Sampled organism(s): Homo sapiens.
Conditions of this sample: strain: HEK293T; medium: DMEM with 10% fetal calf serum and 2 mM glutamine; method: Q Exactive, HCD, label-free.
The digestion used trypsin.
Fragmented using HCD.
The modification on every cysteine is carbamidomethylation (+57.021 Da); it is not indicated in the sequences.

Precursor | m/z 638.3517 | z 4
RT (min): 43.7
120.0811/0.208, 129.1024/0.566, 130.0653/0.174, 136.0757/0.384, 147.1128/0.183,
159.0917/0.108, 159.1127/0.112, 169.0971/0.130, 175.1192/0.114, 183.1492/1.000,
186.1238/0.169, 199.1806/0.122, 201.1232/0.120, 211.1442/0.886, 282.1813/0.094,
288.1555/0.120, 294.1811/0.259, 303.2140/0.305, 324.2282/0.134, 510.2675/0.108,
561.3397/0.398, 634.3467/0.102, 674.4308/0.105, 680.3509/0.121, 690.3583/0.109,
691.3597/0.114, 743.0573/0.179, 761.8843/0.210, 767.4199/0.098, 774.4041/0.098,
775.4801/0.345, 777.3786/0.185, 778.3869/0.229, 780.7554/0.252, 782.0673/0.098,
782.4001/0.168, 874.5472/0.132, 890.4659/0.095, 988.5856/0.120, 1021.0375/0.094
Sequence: PLISVYSEKGESSGKNVTLPAVFK 90%
Chemical formula: C116H188N28O36; Monoisotopic mass: 2549.3741 Da; Taxon: Homo sapiens; Precursor neutral mass: 2549.378 Da; Order not fixed by the main ion series: P1-L2, S4-V5, Y6-K9, G10-K15, P20-V22
Annotation: 120.0811: immonium F | 129.1024: y1-H2O | 136.0757: immonium Y | 147.1128: y1 | 169.0971: internal-PA | 183.1492: a2 | 186.1238: internal-KG | 201.1232: internal-IS | 211.1442: b2 | 282.1813: internal-LPA | 294.1811: y2 | 324.2282: b3 | 561.3397: y5 | 674.4308: y6 | 680.3509: b13-H2O^2 | 743.0573: y21^3 | 767.4199: y15^2 | 775.4801: y7 | 780.7554: y22^3 | 874.5472: y8 | 988.5856: y9 | 1021.0375: y19^2